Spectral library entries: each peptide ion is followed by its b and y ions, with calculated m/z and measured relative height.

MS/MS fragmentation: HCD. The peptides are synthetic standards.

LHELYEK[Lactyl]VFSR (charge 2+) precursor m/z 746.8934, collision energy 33
175.119	20% "y1"
251.150	100% "b2"
262.151	5% "y2"
380.193	57% "b3"
409.219	9% "y3"
493.277	7% "b4"
508.288	5% "y4"
690.351	37% "y10^2"
708.404	16% "y5"
837.446	17% "y6"
1000.510	46% "y7"
1113.594	56% "y8"
1242.636	98% "y9"

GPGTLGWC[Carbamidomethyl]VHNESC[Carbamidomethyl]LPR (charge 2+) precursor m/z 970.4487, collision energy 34
155.081	17% "b2"
175.119	60% "y1"
212.103	16% "b3"
556.269	31% "y9^2"
1111.531	100% "y9"

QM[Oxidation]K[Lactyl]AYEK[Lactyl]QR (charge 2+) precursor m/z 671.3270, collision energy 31
175.119	32% "y1"
276.101	31% "b2"
303.178	20% "y2"
398.203	2% "y5^2"
476.217	5% "b3"
503.294	37% "y3"
533.780	5% "y7^2"
607.298	15% "y8^2"
632.336	47% "y4"
795.400	100% "y5"
839.360	1% "b6"
866.437	82% "y6"
1066.553	56% "y7"
1213.588	2% "y8"